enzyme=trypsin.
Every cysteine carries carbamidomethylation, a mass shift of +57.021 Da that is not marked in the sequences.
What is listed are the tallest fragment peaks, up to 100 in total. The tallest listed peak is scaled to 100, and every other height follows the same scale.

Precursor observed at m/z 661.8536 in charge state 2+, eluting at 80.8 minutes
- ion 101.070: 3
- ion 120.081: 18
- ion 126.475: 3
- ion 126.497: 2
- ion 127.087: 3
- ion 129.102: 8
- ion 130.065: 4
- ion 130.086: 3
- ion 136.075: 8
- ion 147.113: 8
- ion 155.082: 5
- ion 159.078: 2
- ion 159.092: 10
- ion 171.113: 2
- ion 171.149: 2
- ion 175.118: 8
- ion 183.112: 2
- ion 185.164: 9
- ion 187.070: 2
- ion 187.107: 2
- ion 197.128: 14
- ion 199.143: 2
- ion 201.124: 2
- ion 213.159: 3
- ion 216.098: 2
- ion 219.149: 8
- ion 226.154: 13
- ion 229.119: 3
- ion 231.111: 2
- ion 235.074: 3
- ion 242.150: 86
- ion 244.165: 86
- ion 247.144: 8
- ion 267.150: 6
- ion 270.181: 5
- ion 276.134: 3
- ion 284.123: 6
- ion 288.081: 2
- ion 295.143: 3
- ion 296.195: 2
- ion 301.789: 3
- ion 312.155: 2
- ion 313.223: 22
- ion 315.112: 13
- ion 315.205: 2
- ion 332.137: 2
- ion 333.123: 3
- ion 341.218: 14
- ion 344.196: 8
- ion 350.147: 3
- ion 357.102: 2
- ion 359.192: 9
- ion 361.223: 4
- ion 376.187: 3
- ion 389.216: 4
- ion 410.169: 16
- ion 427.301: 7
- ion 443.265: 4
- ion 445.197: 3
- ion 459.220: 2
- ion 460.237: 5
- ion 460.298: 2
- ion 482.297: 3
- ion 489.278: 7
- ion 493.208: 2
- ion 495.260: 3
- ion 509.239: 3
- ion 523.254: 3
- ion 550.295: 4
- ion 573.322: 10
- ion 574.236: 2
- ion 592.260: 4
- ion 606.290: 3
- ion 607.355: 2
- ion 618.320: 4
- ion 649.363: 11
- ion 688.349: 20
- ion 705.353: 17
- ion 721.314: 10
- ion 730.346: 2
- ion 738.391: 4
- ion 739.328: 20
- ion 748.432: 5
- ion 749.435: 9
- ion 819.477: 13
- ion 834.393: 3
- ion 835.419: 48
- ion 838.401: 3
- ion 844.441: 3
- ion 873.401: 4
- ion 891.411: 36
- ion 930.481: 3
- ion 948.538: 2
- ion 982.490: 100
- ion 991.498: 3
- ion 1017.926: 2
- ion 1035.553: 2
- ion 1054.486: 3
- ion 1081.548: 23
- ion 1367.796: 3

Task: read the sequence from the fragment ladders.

With m/z 661.8536 and charge 2+, the precursor has a neutral mass of 1321.693 Da.

The y-ion series, read from the C-terminus, with a start of 19.018 (water plus a proton):
y1 147.113: +128.095 = K
y2 244.165: +97.052 = P
y3 359.192: +115.027 = D
y4 460.237: +101.045 = T
y5 573.322: +113.085 = L/I
y6 688.349: +115.027 = D
y7 835.419: +147.070 = F
y8 982.490: +147.071 = F
y9 1081.548: +99.058 = V
Going from the last y ion to the whole peptide (MH+): 241.15 = tentatively L/I + Q, order unknown

For the b series, read from the N-terminus and start from a proton (1.007):
b? 242.150: +241.143 = tentatively L/I + Q, order unknown
b? 341.218: +99.068 = V

The steps fix <gap 241.143>VFFDLTDPK, where a mass stands for residues that they leave open. I and L are not distinguished.

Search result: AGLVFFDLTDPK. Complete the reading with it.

The gap of 241.143 is AGL, calculated 241.143.
Calculated mass 1321.692 Da; observed 1321.693 Da.

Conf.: near certain
Fragment annotation: 147.113 [y1]; 244.165 [y2]; 359.192 [y3]; 460.237 [y4]; 573.322 [y5]; 688.349 [y6]; 835.419 [y7]; 982.490 [y8]; 1081.548 [y9]; 242.150 [b3]; 341.218 [b4]; 129.102 [y1-H2O]; 130.086 [y1-NH3]; 226.154 [y2-H2O]; 101.070 [a2]; 313.223 [a4]; 171.113 [internal GL]; 185.164 [internal LV-CO]; 201.124 [internal DL-CO]; 213.159 [internal LV]; 219.149 [internal VF-CO]; 229.119 [internal DL]; 247.144 [internal VF]; 267.150 [internal FF-CO]; 270.181 [internal GLV]; 295.143 [internal FF]; 376.187 [internal FDL]; 410.169 [internal FFD]; 509.239 [internal VFFD]; 523.254 [internal FFDL]; 120.081 [Imm-F]